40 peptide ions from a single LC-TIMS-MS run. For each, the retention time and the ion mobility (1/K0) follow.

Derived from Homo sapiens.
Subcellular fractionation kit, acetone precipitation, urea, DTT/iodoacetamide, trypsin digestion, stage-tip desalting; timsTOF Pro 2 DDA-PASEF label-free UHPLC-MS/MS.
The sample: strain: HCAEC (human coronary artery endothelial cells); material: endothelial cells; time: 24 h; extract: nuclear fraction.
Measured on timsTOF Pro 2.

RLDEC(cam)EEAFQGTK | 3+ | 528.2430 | 13.6 min | 0.819
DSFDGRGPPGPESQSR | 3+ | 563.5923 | 12.4 min | 0.794
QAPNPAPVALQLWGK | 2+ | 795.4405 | 41.4 min | 1.069
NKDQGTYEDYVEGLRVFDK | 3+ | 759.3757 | 35.0 min | 0.977
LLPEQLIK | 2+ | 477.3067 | 30.7 min | 0.831
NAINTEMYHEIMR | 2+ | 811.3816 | 27.0 min | 1.055
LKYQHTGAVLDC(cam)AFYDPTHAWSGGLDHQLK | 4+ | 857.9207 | 36.0 min | 1.058
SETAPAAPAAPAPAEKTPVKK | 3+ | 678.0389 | 12.3 min | 0.876
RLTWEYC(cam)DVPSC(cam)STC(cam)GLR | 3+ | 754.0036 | 29.7 min | 0.875
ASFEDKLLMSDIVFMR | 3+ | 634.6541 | 48.0 min | 0.841
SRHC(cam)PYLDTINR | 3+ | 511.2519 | 12.3 min | 0.786
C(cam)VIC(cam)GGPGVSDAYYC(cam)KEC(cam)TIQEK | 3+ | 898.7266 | 24.9 min | 0.997
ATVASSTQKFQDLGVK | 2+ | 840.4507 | 20.0 min | 1.131
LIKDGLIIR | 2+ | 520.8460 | 22.3 min | 0.898
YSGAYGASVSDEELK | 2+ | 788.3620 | 20.1 min | 1.038
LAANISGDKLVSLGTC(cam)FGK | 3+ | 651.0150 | 36.5 min | 0.930
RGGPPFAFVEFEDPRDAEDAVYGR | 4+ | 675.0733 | 42.4 min | 0.944
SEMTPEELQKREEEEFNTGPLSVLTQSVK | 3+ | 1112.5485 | 45.1 min | 1.112
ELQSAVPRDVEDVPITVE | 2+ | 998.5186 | 39.4 min | 1.176
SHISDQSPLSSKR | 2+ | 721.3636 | 8.6 min | 0.992
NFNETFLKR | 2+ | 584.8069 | 18.6 min | 0.891
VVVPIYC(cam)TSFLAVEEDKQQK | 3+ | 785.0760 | 41.7 min | 1.034
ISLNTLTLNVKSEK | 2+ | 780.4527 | 30.0 min | 1.091
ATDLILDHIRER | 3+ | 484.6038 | 22.8 min | 0.779
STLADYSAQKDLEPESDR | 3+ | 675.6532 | 20.8 min | 0.872
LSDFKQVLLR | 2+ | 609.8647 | 27.3 min | 0.920
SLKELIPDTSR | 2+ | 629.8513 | 22.0 min | 0.936
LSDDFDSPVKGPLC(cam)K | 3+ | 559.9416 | 26.9 min | 0.762
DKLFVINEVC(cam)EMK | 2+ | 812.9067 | 35.8 min | 1.051
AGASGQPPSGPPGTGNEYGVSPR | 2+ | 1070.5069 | 18.5 min | 1.149
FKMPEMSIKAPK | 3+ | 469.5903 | 24.6 min | 0.794
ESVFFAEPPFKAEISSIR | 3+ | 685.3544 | 44.2 min | 0.860
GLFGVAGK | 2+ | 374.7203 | 21.4 min | 0.729
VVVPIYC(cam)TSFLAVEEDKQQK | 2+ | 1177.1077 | 41.7 min | 1.368
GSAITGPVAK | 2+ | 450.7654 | 11.2 min | 0.788
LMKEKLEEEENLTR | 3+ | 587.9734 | 15.7 min | 0.845
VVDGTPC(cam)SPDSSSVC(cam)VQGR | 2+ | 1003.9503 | 17.4 min | 1.119
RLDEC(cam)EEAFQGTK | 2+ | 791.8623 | 13.6 min | 1.007
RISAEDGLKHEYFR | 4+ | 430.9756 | 15.3 min | 0.755
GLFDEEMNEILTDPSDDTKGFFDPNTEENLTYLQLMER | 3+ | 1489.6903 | 52.7 min | 1.229